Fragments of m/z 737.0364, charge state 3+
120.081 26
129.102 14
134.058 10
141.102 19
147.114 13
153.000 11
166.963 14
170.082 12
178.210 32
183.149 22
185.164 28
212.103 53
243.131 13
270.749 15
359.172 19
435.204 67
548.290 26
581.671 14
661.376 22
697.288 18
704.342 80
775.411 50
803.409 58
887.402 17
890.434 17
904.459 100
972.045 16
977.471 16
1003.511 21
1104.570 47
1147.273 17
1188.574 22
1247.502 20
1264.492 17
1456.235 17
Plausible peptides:
* LRDN[Deamidated]GFVSSQTVDQLLC[Carbamidomethyl]QK (highly likely)
PTMs: deamidation on N4 and carbamidomethylation on C17
Calculated mass: 2208.0845 Da
Share of listed intensity explained: 60%
Precursor neutral mass: 2208.087 Da
Assigned peaks:
y7: 904.459
b6: 704.342
y3: 435.204
b7: 803.409
a7: 775.411
y9: 1104.570
imm(F): 120.081
y4: 548.290
b11-H2O: 1188.574
y5: 661.376
y8: 1003.511
b8: 890.434
b9: 977.471
y1-H2O: 129.102
y1: 147.114

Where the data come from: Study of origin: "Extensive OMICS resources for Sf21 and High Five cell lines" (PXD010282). The study covers Spodoptera frugiperda and Trichoplusia ni. Experimental condition: strain: High Five; material: cells; extract: tryptic peptides, high pH reversed-phase prefractionated; method: MaxQuant Andromeda peak list, HCD FTMS. Protein digestion was performed with trypsin. Multiply charged fragments may be listed at their singly charged m/z, since the data were charge-deconvoluted.